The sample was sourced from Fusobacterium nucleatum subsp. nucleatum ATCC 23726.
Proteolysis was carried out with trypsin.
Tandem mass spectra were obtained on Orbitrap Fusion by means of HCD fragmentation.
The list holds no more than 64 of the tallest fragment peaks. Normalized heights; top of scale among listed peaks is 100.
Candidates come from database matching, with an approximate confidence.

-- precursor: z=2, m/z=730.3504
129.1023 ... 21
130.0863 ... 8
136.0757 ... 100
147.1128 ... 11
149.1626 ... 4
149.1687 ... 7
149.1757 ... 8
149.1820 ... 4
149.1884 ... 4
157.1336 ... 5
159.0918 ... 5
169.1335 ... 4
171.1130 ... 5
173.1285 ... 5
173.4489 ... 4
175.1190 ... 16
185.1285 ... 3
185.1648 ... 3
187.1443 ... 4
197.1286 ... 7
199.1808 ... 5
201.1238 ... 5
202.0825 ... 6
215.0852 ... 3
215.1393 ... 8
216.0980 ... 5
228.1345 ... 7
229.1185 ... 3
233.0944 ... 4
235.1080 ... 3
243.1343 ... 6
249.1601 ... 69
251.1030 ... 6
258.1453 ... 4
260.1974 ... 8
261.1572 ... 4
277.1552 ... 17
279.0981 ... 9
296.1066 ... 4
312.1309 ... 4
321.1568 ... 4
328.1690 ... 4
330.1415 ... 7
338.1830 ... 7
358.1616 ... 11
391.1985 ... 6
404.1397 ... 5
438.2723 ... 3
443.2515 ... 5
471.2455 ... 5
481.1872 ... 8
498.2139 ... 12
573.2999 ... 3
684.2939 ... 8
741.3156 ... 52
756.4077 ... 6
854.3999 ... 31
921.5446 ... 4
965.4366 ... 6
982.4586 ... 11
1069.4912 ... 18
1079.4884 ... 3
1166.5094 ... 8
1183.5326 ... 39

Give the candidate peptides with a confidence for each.
1. YINSQLGWC(cam)YR: 0.85

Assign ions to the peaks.
136.0757: imm. Y | 159.0918: imm. W | 171.1130: int LG | 175.1190: y(1)+ | 202.0825: int NS | 216.0980: int SQ | 228.1345: int IN | 249.1601: a(2)+ | 277.1552: b(2)+ | 312.1309: int NSQ-H2O | 321.1568: y(2)-NH3+ | 330.1415: int NSQ | 338.1830: y(2)+ | 391.1985: b(3)+ | 404.1397: int GWC(cam) | 481.1872: y(3)-NH3+ | 498.2139: y(3)+ | 684.2939: y(4)+ | 741.3156: y(5)+ | 854.3999: y(6)+ | 965.4366: y(7)-NH3+ | 982.4586: y(7)+ | 1069.4912: y(8)+ | 1166.5094: y(9)-NH3+ | 1183.5326: y(9)+

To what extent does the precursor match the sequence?
Against the calculated m/z of 730.3430, the error is +10.2 ppm.

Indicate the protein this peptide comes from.
Tetratricopeptide repeat protein (HMPREF0397_0106, D5RA71), residues 460 to 470.

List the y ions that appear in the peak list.
y1, y2, y3, y4, y5, y6, y7, y8 and y9.